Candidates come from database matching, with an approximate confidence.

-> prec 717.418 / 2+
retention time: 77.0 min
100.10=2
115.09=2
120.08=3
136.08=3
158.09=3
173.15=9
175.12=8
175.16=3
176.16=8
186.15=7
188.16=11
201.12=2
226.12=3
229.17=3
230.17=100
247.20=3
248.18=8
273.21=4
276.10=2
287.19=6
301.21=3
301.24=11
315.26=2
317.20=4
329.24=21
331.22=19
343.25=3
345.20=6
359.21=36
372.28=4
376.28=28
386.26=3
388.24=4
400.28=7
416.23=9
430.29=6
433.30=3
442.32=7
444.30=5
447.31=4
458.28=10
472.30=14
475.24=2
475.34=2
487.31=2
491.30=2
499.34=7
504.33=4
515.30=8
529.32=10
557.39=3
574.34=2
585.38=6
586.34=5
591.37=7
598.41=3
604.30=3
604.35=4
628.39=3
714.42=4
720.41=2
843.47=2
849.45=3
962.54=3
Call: [TMT6plex]-EIIEESGAK[TMT6plex]
Assignment confidence: confident, 99%
Elemental formula: C57[13C]8H110N12[15N]2O21
Explained intensity: 52%
Bonds covered: 8 of 8
Protein match: EF-hand domain-containing protein (EMIHUDRAFT_463727, R1E489)
Neutral mass: 1432.821 Da
Peptide ends: one end was not made by the enzyme
What each peak is:
mz,ion
376.28,y1
447.31,y2
504.33,y3
591.37,y4
720.41,y5
849.45,y6
962.54,y7
359.21,b1
472.30,b2
585.38,b3
714.42,b4
843.47,b5
430.29,y2-NH3
487.31,y3-NH3
574.34,y4-NH3
331.22,a1
444.30,a2
557.39,a3
230.17,tag ion

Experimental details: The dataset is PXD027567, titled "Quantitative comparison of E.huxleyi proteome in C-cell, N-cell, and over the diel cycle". In terms of species, the sample is from Emiliania huxleyi. Protease for the digest: trypsin. Instrument and fragmentation method: Q Exactive HF, HCD.